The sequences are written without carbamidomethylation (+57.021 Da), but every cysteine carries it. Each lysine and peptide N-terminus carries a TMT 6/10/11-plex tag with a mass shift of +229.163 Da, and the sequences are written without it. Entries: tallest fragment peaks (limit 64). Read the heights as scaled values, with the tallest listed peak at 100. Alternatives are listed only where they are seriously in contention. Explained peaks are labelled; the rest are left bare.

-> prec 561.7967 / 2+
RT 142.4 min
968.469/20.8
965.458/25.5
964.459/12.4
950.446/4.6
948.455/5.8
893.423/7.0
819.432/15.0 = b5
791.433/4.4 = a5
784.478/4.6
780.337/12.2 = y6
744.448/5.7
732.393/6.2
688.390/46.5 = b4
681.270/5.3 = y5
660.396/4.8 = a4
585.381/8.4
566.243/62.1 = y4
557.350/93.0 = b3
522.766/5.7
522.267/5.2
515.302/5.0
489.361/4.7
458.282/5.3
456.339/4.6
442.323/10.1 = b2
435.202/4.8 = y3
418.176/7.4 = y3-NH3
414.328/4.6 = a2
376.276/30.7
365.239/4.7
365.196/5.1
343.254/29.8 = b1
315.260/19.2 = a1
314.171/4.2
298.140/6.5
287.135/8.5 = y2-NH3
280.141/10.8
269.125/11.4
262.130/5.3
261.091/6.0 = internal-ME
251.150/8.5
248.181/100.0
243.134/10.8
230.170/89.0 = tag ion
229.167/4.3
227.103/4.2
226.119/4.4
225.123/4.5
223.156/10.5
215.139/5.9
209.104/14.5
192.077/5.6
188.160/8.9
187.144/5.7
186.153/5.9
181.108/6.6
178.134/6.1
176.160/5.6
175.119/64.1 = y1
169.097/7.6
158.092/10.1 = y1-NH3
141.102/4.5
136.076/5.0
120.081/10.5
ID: LVDMMER [0.99]
Mods: only the fixed ones | Elemental formula: C44[13C]4H84N11[15N]O14S2 | Calculated monoisotopic mass: 1121.5776 Da | Precursor error: +1.1 ppm | Backbone bonds with an ion: 6 of 6 | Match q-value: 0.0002 | Order not fixed by the main ion series: none

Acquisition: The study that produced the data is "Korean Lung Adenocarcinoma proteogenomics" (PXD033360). Biological source: Homo sapiens. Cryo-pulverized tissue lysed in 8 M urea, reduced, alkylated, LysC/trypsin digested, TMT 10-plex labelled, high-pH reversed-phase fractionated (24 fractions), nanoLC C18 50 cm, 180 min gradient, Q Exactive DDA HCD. Sample details: material: lung tissue; clinical group: never-smoker lung adenocarcinoma without EGFR or ALK alteration; extract: tryptic peptides, high-pH reversed-phase fraction, global proteome; fraction: 19. Enzyme: trypsin. Acquired on Q Exactive with HCD.